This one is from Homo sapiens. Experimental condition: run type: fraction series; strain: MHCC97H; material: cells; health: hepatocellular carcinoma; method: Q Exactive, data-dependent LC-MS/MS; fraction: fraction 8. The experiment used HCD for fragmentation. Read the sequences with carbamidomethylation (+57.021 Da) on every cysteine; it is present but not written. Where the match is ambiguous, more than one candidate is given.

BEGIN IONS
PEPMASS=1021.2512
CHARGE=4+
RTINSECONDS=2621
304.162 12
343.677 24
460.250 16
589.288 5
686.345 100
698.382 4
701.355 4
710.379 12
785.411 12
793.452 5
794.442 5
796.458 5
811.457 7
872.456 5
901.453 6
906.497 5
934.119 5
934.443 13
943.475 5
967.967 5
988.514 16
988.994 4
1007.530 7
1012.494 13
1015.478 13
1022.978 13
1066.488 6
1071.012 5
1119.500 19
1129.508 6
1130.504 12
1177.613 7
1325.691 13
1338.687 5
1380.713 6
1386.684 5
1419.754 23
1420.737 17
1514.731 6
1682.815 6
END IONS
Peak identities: {"304.162": "y(2)", "343.677": "y(6)++", "460.250": "y(4)", "589.288": "y(5)", "686.345": "y(6)", "698.382": "b(7)", "785.411": "y(7)", "793.452": "b(8)-H2O", "794.442": "b(8)-NH3", "811.457": "b(8)", "1015.478": "y(9)", "1130.504": "y(10)"}
Sequence: SLAANLQLLTQGQSEQKPLILTEDDDEDDDVPEGVER at M+1, probability 0.90
Mods: none
Monoisotopic mass: 4079.9659 Da
Explained intensity: 47%
Backbone bonds with an ion: 9 of 36
From protein: Tubulin-specific chaperone D (TBCD, Q9BTW9)
Location: 324-360
Species: Homo sapiens
Residues whose order the peaks leave open: S1-Q7, L9-E27, G34-V35, E36-R37